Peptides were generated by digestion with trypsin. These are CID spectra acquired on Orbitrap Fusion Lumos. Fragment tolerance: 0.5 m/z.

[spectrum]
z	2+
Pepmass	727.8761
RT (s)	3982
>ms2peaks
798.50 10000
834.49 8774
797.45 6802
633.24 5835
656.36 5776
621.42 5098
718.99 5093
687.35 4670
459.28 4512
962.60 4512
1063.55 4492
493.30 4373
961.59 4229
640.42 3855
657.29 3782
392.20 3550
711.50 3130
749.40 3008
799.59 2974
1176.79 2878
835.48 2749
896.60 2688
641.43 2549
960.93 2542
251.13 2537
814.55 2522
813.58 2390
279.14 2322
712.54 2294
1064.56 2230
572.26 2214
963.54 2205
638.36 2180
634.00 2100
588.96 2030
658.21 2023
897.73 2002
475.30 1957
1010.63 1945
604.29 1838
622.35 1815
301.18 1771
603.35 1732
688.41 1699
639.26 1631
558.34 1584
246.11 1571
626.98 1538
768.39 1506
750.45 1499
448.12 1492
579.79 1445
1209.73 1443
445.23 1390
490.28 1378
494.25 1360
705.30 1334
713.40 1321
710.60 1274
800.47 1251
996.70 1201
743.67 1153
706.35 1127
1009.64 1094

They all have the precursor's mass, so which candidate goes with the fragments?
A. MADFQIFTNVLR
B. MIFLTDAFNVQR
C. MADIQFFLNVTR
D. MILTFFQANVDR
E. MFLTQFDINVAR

Answer: E, MFLTQFDINVAR. b and y ions matched in the spectrum: 3 for A, 3 for B, 4 for C, 2 for D and 16 for E.

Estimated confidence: 0.99
Annotated peaks: y2 (246.11); y4 (459.28); y5 (572.26); y6 (687.35); y7 (834.49); y8 (962.60); y9 (1063.55); y10 (1176.79); y10++ (588.96); b2 (279.14); b3 (392.20); b4 (493.30); b5 (621.42); b6 (768.39); b10 (1209.73); b4-H2O (475.30); b5-H2O (603.35); b5-NH3 (604.29); a2 (251.13); precursor-H2O++ (718.99); b4 iso1 (494.25); b5 iso1 (622.35); y6 iso1 (688.41); y7 iso1 (835.48); y8 iso1 (963.54); y9 iso1 (1064.56)